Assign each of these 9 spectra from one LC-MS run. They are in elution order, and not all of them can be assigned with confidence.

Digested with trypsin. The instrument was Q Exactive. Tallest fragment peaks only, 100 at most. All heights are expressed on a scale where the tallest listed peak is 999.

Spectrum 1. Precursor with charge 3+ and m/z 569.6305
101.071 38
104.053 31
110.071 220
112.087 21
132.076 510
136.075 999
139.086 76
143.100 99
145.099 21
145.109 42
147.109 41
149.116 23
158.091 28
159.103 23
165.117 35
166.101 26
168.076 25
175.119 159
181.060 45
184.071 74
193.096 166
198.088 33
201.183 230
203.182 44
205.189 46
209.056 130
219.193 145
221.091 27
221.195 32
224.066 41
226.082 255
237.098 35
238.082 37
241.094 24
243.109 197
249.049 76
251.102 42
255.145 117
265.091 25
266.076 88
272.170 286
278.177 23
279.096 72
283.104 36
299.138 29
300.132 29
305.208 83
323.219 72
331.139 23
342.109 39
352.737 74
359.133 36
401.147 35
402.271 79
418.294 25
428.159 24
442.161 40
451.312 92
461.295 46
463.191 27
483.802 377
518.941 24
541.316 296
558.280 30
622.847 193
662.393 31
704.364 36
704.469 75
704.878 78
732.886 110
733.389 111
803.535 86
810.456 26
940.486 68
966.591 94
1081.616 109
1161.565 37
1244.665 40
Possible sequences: {"NQGYYDYVK[iTRAQ8plex]PR": 0.99}
Formula: C71[13C]7H115N20[15N]O22
Measured neutral mass: 1705.870 Da
Annotation: 101.071 -> imm. Q; 112.087 -> imm. R-NH3; 136.075 -> imm. Y; 158.091 -> y1-NH3; 175.119 -> y1; 193.096 -> internal GY-CO; 221.091 -> internal GY; 226.082 -> b2-NH3; 243.109 -> b2; 251.102 -> internal YD-CO; 255.145 -> y2-NH3; 272.170 -> y2; 279.096 -> internal YD; 283.104 -> b3-NH3; 300.132 -> b3; 352.737 -> y3²⁺; 402.271 -> y4²⁺; 442.161 -> internal YYD; 463.191 -> b4; 483.802 -> y5²⁺; 541.316 -> y6²⁺; 622.847 -> y7²⁺; 704.469 -> y3; 732.886 -> y9²⁺; 733.389 -> y9²⁺ 13C; 803.535 -> y4; 810.456 -> internal DYVK[iTRAQ8plex]; 966.591 -> y5; 1081.616 -> y6

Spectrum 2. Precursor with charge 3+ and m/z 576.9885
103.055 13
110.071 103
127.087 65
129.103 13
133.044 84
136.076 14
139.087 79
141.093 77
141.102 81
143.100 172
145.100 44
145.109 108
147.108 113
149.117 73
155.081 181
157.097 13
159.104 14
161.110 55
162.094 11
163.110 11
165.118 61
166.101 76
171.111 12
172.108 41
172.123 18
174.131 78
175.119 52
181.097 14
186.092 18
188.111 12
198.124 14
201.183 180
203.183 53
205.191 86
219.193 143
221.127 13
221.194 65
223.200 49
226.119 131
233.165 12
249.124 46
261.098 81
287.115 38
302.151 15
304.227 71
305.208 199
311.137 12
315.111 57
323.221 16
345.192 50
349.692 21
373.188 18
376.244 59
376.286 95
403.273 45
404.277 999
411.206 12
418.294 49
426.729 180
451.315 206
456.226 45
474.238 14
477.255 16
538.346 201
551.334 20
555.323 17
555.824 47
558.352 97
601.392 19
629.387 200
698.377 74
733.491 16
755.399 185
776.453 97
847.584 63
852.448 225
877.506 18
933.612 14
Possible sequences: {"[iTRAQ8plex]-VPGAFTPGC[Carbamidomethyl]SK[iTRAQ8plex]": 0.99}
Formula: C63[13C]14H125N19[15N]2O21S
Measured neutral mass: 1727.944 Da
Annotation: 127.087 -> internal PG-CO; 133.044 -> imm. C(cam); 155.081 -> internal PG; 221.127 -> internal FT-CO; 226.119 -> internal PGA; 249.124 -> internal FT; 305.208 -> intact tag; 315.111 -> internal PGC[Carbamidomethyl]; 349.692 -> y3²⁺; 376.286 -> a1; 404.277 -> b1; 426.729 -> y5²⁺; 451.315 -> y1; 477.255 -> y6²⁺; 538.346 -> y2; 558.352 -> b3; 601.392 -> a4; 629.387 -> b4; 698.377 -> y3; 755.399 -> y4; 776.453 -> b5; 852.448 -> y5; 877.506 -> b6

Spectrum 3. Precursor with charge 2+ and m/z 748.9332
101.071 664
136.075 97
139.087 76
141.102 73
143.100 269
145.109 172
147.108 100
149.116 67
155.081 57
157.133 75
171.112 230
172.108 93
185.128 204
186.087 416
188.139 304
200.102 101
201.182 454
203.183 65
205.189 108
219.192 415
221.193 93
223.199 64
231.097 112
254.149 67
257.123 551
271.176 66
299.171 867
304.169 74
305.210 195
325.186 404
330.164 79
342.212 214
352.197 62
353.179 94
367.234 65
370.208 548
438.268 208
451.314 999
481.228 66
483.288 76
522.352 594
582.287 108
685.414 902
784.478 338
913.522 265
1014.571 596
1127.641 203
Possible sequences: {"LGQALTEVYAK[iTRAQ8plex]": 0.99}
Formula: C61[13C]7H113N16[15N]O20
Measured neutral mass: 1495.852 Da
Annotation: 101.071 -> imm. Q; 136.075 -> imm. Y; 157.133 -> internal AL-CO; 171.112 -> b2; 172.108 -> internal QA-CO; 185.128 -> internal AL; 186.087 -> internal GQ; 200.102 -> internal QA; 231.097 -> internal TE; 257.123 -> internal GQA; 271.176 -> a3; 299.171 -> b3; 305.210 -> intact tag; 330.164 -> internal TEV; 342.212 -> a4; 352.197 -> b4-H2O; 353.179 -> b4-NH3; 370.208 -> b4; 451.314 -> y1; 483.288 -> b5; 522.352 -> y2; 685.414 -> y3; 784.478 -> y4; 913.522 -> y5; 1014.571 -> y6; 1127.641 -> y7

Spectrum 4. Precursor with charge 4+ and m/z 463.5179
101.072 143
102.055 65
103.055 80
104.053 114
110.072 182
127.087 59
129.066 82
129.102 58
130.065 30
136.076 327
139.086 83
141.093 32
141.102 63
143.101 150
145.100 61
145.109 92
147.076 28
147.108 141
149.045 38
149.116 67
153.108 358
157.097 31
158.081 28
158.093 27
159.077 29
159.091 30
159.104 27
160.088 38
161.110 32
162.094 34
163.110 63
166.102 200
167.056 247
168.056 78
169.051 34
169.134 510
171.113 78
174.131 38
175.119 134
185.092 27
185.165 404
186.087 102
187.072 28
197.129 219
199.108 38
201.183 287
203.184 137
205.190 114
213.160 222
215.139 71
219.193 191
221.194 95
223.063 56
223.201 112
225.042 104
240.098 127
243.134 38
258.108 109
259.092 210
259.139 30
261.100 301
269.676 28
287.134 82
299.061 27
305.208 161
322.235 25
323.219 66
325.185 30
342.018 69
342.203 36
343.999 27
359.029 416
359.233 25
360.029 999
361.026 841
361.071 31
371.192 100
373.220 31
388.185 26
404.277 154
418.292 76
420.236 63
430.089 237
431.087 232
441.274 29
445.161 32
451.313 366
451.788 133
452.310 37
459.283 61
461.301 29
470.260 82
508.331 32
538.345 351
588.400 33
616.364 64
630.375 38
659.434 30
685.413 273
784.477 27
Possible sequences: {"VLEQLTGQTPVFSK[iTRAQ8plex]": 0.90}
Formula: C77[13C]7H139N20[15N]O25
Measured neutral mass: 1850.042 Da
Annotation: 101.072 -> imm. Q; 102.055 -> imm. E; 185.165 -> a2; 213.160 -> b2; 269.676 -> y2²⁺; 305.208 -> intact tag; 342.203 -> b3; 441.274 -> y5²⁺; 451.313 -> y1; 470.260 -> b4; 538.345 -> y2; 685.413 -> y3; 784.477 -> y4

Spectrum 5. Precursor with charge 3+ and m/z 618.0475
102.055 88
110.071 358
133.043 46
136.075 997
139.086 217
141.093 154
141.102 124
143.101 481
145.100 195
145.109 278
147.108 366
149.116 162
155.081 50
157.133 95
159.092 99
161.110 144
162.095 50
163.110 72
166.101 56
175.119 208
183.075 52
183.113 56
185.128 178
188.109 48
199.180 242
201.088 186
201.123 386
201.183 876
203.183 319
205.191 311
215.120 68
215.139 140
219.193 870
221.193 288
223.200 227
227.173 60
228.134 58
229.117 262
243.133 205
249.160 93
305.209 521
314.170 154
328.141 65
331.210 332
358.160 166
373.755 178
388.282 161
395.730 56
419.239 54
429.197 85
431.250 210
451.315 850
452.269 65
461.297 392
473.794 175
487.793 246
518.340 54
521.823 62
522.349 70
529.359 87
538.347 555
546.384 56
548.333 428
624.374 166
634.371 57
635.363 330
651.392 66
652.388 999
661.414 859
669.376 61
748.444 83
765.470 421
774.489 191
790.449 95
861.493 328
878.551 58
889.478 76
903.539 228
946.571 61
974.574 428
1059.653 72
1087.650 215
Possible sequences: {"LK[iTRAQ8plex]DLEALLNSK[iTRAQ8plex]": 0.99}
Formula: C69[13C]14H146N20[15N]2O24
Measured neutral mass: 1851.121 Da
Annotation: 102.055 -> imm. E; 305.209 -> intact tag; 314.170 -> internal LEA; 331.210 -> b3²⁺; 358.160 -> internal DLE; 429.197 -> internal DLEA; 451.315 -> y1; 452.269 -> b5²⁺; 487.793 -> b6²⁺; 529.359 -> b2-NH3; 538.347 -> y2; 546.384 -> b2; 634.371 -> y3-H2O; 635.363 -> y3-NH3; 652.388 -> y3; 661.414 -> b3; 748.444 -> y4-NH3; 765.470 -> y4; 774.489 -> b4; 790.449 -> internal K[iTRAQ8plex]DLE; 878.551 -> y5; 903.539 -> b5; 974.574 -> b6; 1087.650 -> b7

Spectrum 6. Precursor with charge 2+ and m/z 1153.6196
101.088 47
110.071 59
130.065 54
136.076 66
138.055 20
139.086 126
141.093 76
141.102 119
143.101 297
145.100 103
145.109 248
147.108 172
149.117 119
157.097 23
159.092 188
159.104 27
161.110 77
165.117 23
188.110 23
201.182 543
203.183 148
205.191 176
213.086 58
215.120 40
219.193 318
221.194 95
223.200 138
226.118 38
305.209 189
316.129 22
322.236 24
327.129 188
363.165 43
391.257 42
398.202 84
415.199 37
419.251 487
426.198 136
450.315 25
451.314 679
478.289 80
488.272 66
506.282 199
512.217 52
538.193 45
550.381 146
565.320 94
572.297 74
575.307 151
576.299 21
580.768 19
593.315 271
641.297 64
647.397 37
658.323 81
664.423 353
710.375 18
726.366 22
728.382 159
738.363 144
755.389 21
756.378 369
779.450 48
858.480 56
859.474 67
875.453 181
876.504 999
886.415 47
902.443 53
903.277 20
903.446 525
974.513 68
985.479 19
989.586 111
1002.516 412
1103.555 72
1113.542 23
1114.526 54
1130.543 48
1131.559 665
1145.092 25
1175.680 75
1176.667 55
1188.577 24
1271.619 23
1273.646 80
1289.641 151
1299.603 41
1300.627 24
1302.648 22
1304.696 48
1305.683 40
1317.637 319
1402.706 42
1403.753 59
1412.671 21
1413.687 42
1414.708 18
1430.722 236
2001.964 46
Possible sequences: {"[iTRAQ8plex]-NSSYFVEWIPN[Deamidated]NVK[iTRAQ8plex]": 0.99}
Formula: C93[13C]14H160N24[15N]2O30
Measured neutral mass: 2305.225 Da
Annotation: 136.076 -> imm. Y; 159.092 -> imm. W; 213.086 -> internal PN[Deamidated]; 305.209 -> intact tag; 316.129 -> internal EW; 327.129 -> internal PN[Deamidated]N; 391.257 -> a1; 419.251 -> b1; 426.198 -> internal PN[Deamidated]NV; 451.314 -> y1; 478.289 -> a2; 488.272 -> b2-H2O; 506.282 -> b2; 550.381 -> y2; 565.320 -> a3; 575.307 -> b3-H2O; 593.315 -> b3; 647.397 -> y3-NH3; 664.423 -> y3; 728.382 -> a4; 738.363 -> b4-H2O; 756.378 -> b4; 779.450 -> y4; 859.474 -> y5-NH3; 875.453 -> a5; 876.504 -> y5; 886.415 -> b5-NH3; 903.446 -> b5; 974.513 -> a6; 985.479 -> b6-NH3; 989.586 -> y6; 1002.516 -> b6; 1103.555 -> a7; 1113.542 -> b7-H2O; 1114.526 -> b7-NH3; 1131.559 -> b7; 1145.092 -> precursor-NH3²⁺; 1289.641 -> a8; 1304.696 -> y8; 1317.637 -> b8; 1413.687 -> b9-NH3; 1430.722 -> b9

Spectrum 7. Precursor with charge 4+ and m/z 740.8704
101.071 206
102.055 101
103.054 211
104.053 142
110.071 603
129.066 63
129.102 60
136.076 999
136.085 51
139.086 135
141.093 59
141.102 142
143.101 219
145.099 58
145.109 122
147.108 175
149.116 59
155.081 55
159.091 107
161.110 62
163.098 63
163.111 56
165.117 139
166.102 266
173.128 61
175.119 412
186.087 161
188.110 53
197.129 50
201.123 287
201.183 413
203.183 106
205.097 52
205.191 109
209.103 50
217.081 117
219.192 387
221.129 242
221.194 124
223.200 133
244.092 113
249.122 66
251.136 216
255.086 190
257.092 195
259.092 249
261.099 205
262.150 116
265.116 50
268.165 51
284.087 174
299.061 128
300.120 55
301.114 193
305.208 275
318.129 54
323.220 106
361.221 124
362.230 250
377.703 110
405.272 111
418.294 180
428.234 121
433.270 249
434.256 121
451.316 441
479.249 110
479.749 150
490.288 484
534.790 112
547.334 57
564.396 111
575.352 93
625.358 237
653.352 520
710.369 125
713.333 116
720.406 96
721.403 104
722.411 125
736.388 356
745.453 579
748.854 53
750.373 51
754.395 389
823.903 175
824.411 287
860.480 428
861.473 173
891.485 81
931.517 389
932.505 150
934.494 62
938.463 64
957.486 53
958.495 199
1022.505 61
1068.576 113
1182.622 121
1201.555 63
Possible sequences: {"[iTRAQ8plex]-GAGYTFGQDISETFNHAN[Deamidated]GLTLVSR": 0.99}
Formula: C123[13C]7H198N35[15N]O43
Measured neutral mass: 2959.452 Da
Annotation: 101.071 -> imm. Q; 102.055 -> imm. E; 110.071 -> imm. H; 129.066 -> internal AG; 136.076 -> imm. Y; 173.128 -> internal IS-CO; 175.119 -> y1; 186.087 -> internal GQ; 201.123 -> internal IS; 205.097 -> internal FG; 209.103 -> internal HA; 217.081 -> internal SE; 221.129 -> internal TF-CO; 244.092 -> internal QD; 249.122 -> internal TF; 262.150 -> y2; 265.116 -> internal YT; 300.120 -> internal SET-H2O; 301.114 -> internal GQD; 318.129 -> internal SET; 361.221 -> y3; 362.230 -> b1; 405.272 -> a2; 433.270 -> b2; 490.288 -> b3; 534.790 -> y10²⁺; 575.352 -> y5; 625.358 -> a4; 653.352 -> b4; 736.388 -> b5-H2O; 745.453 -> y7; 754.395 -> b5; 823.903 -> y15²⁺; 824.411 -> y22³⁺; 860.480 -> y8; 931.517 -> y9; 958.495 -> b7; 1068.576 -> y10; 1182.622 -> y11

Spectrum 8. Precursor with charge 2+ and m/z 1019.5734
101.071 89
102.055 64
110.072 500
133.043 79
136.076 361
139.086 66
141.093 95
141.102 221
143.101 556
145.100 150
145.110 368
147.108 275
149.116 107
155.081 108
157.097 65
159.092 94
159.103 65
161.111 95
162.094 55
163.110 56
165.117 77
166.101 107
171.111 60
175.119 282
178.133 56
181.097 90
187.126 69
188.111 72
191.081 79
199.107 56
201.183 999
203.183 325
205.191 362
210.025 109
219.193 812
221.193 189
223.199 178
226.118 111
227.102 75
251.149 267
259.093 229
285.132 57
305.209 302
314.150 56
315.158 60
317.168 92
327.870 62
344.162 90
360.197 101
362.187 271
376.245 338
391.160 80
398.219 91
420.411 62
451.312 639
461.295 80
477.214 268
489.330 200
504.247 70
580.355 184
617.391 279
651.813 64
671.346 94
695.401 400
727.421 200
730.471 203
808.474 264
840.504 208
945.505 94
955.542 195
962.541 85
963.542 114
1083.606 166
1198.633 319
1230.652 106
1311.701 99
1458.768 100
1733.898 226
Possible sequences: {"FK[iTRAQ8plex]DIFQEIFDK[iTRAQ8plex]": 0.70}
Measured neutral mass: 2037.132 Da
Annotation: 101.071 -> imm. Q; 305.209 -> intact tag; 451.312 -> y1; 695.401 -> b3; 808.474 -> b4; 955.542 -> b5; 1083.606 -> b6; 1230.652 -> y7; 1458.768 -> y9

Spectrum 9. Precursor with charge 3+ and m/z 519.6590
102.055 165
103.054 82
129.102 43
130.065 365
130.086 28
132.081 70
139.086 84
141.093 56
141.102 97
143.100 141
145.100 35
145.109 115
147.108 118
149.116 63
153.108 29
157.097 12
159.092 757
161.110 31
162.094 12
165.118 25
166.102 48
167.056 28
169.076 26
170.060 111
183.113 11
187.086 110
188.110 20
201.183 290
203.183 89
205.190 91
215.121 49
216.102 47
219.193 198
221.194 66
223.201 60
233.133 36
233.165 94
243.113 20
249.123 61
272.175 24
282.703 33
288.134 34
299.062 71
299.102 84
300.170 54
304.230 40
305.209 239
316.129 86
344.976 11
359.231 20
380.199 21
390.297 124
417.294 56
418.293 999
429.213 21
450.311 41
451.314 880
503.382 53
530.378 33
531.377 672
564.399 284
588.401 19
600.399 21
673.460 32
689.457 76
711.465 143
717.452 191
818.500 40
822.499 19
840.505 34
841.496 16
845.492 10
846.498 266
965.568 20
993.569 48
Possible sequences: {"[iTRAQ8plex]-IIWQ[Deamidated]FIK[iTRAQ8plex]": 0.99}
Formula: C63[13C]14H121N15[15N]2O16
Measured neutral mass: 1555.955 Da
Annotation: 159.092 -> imm. W; 272.175 -> internal IW-CO; 282.703 -> y2²⁺; 288.134 -> internal WQ[Deamidated]-CO; 300.170 -> internal IW; 305.209 -> intact tag; 316.129 -> internal WQ[Deamidated]; 390.297 -> a1; 418.293 -> b1; 429.213 -> internal IWQ[Deamidated]; 451.314 -> y1; 503.382 -> a2; 531.377 -> b2; 564.399 -> y2; 689.457 -> a3; 711.465 -> y3; 717.452 -> b3; 818.500 -> a4; 822.499 -> y4-H2O; 840.505 -> y4; 846.498 -> b4; 965.568 -> a5; 993.569 -> b5